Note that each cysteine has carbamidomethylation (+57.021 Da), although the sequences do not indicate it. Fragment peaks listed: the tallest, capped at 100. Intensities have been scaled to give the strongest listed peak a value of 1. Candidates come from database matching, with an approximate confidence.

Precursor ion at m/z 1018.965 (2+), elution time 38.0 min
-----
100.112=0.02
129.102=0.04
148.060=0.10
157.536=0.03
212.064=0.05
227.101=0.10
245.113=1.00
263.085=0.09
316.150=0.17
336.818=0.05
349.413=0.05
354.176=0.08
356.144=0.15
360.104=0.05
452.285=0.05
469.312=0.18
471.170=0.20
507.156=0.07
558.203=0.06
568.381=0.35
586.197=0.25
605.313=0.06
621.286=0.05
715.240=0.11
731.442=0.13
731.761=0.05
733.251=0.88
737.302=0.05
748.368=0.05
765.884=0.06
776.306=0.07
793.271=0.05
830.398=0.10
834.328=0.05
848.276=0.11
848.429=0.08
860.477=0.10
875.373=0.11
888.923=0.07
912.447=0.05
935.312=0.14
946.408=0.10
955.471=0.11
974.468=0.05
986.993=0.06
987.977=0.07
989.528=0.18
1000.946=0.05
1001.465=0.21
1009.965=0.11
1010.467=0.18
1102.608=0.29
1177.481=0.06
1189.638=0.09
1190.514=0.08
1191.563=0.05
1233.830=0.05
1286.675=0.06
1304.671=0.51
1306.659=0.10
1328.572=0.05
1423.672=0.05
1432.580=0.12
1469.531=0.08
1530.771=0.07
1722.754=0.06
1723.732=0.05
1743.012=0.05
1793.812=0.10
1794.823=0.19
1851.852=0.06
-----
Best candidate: KQLVVYEEISDPEEDDE
Confidence in the match: very high, 99%
Modifications: none
Elemental formula: C87H133N19O37
Monoisotopic mass: 2035.9110 Da
Cleavages seen: 12 of 16
Precursor neutral mass: 2035.915 Da
Annotated peaks:
ion	m/z
y1	148.060
y2	263.085
y4	507.156
y6	733.251
y7	848.276
y8	935.312
y12	1469.531
b4	469.312
b5	568.381
b6	731.442
b7	860.477
b8	989.528
b9	1102.608
b10	1189.638
b11	1304.671
b13	1530.771
b13²⁺	765.884
b14²⁺	830.398
y3-H2O	360.104
y6-H2O	715.240
b4-NH3	452.285
b11-H2O	1286.675
precursor-H2O²⁺	1009.965
PE internal	227.101
ISD internal	316.150
PEE internal	356.144
DPEE internal	471.170
PEEDD internal	586.197
precursor-H2O²⁺ M+1	1010.467

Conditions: The experiment used HCD for fragmentation. These are synthetic peptides, not a digest.